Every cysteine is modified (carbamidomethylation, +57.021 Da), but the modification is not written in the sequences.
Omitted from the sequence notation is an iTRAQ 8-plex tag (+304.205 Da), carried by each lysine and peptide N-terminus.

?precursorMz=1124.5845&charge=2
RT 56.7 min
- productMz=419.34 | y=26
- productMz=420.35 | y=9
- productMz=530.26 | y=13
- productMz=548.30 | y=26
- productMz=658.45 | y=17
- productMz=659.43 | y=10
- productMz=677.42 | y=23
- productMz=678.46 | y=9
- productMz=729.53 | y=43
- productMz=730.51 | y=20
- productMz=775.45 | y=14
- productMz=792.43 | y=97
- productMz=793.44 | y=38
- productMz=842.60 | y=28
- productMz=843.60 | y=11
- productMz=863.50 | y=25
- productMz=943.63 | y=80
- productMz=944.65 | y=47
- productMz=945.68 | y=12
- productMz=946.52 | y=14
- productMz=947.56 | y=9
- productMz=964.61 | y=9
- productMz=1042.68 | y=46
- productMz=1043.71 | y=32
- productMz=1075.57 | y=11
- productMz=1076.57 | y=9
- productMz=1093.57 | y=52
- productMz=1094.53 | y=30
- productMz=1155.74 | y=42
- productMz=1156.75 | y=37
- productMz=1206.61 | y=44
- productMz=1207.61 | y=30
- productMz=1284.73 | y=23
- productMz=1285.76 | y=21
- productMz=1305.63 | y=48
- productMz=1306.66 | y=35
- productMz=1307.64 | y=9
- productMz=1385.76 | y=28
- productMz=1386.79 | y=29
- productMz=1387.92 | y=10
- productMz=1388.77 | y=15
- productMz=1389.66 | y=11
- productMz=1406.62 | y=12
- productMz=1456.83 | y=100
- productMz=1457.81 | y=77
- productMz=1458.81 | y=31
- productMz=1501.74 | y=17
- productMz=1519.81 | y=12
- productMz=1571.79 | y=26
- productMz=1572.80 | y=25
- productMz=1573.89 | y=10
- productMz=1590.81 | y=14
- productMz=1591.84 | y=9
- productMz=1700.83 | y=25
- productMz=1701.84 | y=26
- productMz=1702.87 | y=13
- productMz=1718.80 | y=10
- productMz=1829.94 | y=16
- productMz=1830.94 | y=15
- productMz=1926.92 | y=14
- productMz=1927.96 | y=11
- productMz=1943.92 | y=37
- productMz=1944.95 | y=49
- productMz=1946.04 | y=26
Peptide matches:
- NEEDATELVTLAQAVNAR (prob. 99%)
Modifications: only the fixed ones
Calculated monoisotopic mass: 2247.1650 Da
Error: -4.7 ppm
Bonds covered: 13 of 17
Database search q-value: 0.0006
Measured neutral mass: 2247.154 Da
Residues the ladder does not order: A14-R18
Annotated peaks: 419.34 b1 | 420.35 b1 M+1 | 530.26 b2-H2O or y5 | 548.30 b2 | 658.45 y6 | 677.42 b3 | 678.46 b3 M+1 | 729.53 y7 | 730.51 y7 M+1 | 775.45 b4-NH3 | 792.43 b4 | 793.44 b4 M+1 | 842.60 y8 | 843.60 y8 M+1 | 863.50 b5 | 943.63 y9 | 944.65 y9 M+1 | 946.52 b6-H2O | 964.61 b6 | 1042.68 y10 | 1043.71 y10 M+1 | 1075.57 b7-H2O | 1093.57 b7 | 1094.53 b7 M+1 | 1155.74 y11 | 1156.75 y11 M+1 | 1206.61 b8 | 1207.61 b8 M+1 | 1284.73 y12 | 1285.76 y12 M+1 | 1305.63 b9 | 1306.66 b9 M+1 | 1385.76 y13 | 1386.79 y13 M+1 | 1388.77 b10-H2O | 1389.66 b10-H2O M+1 | 1406.62 b10 | 1456.83 y14 | 1457.81 y14 M+1 | 1501.74 b11-H2O | 1519.81 b11 | 1571.79 y15 | 1572.80 y15 M+1 | 1590.81 b12 | 1591.84 b12 M+1 | 1700.83 y16 or b13-H2O | 1718.80 b13 | 1829.94 y17 | 1830.94 y17 M+1

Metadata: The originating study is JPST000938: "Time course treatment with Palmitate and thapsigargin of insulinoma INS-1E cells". Organism(s): Rattus rattus. The sample: material: INS-1E insulinoma cells; strain: INS-1E. The digesting enzyme was trypsin. The peptide ions were fragmented by CID; the mass spectrometer was LTQ Orbitrap Velos. MS2 resolution: low (0.5 m/z tolerance).